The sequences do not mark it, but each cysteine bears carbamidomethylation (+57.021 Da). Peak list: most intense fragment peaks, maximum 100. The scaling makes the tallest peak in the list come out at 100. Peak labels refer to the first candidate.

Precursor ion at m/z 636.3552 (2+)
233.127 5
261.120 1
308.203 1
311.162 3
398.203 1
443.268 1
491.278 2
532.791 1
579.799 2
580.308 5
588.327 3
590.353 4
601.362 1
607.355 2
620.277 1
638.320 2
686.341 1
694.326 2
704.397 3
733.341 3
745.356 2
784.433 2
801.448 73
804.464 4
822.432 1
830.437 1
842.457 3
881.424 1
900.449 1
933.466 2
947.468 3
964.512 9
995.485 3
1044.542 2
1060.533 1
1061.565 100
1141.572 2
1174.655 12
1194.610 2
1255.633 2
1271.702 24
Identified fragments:
  398.203 internal PNVS
  590.353 y6
  704.397 y7
  801.448 y8
  964.512 y9
  1044.542 y10-NH3
  1061.565 y10
  1174.655 y11
  1271.702 p
Possible identities:
1. PLPYPNVSSLGK, probability 0.99
Modifications: none
Formula: C59H94N14O17
Theoretical neutral mass: 1270.6921 Da
Backbone bonds with an ion: 6 of 11
Precursor neutral mass: 1270.696 Da

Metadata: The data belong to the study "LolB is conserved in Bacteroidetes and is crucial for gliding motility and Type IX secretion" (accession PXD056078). Derived from Flavobacterium johnsoniae. Protease for the digest: trypsin. What were the spectra measured on? timsTOF Pro.